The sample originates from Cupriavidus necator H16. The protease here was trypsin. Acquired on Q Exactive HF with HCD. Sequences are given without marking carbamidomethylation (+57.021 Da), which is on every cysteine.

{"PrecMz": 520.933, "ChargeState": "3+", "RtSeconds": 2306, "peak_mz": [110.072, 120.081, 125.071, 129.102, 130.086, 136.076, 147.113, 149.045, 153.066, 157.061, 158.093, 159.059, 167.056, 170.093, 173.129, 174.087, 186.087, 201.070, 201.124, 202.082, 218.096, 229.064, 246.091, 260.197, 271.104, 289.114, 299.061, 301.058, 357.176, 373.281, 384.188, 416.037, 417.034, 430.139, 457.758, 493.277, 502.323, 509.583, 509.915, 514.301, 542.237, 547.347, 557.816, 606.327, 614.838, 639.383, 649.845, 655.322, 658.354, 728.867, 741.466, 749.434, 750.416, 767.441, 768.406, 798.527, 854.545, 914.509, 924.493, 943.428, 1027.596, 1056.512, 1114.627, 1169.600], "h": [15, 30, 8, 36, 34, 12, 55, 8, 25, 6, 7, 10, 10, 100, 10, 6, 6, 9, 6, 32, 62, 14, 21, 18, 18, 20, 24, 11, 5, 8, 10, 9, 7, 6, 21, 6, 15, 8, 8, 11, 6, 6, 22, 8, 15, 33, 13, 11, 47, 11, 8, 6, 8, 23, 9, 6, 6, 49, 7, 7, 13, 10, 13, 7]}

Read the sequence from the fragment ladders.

The uncharged mass of the precursor at m/z 520.933 (3+) is 1559.777 Da.

For the y series, read from the C-terminus and start from water plus a proton (19.018):
y1 147.113: +128.095 = K
y2 260.197: +113.084 = L/I
y3 373.281: +113.084 = L/I
y4 502.323: +129.042 = E
y5 639.383: +137.060 = H
y6 767.441: +128.058 = Q
y7 914.509: +147.068 = F
y8 1027.596: +113.087 = L/I
y9 1114.627: +87.031 = S
Last y ion to MH+: 446.16 = a stretch of undetermined residues

Combined: (446.16 Da)SLFQHELLK. These steps give only the mass of each gap. L is written for L/I.

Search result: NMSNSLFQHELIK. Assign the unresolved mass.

- NMSN: calculated 446.158, observed 446.16
Whole peptide: calculated 1559.777 Da, measured 1559.777.

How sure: 0.99
Labelled peaks:
mz,ion
110.072,imm. H
120.081,imm. F
129.102,y1-H2O
130.086,y1-NH3
147.113,y1
173.129,internal-SL-CO
174.087,internal-SN-CO
201.124,internal-SL
202.082,internal-SN
218.096,a2
229.064,b2-NH3
246.091,b2
260.197,y2
271.104,internal-SNS-H2O
289.114,internal-SNS
373.281,y3
430.139,b4-NH3
457.758,y7^2
493.277,internal-HELI
502.323,y4
514.301,y8^2
542.237,internal-FQHE
557.816,y9^2
606.327,y10-NH3^2
614.838,y10^2
639.383,y5
649.845,y11-NH3^2
658.354,y11^2
749.434,y6-H2O
750.416,y6-NH3
767.441,y6
914.509,y7
1027.596,y8
1114.627,y9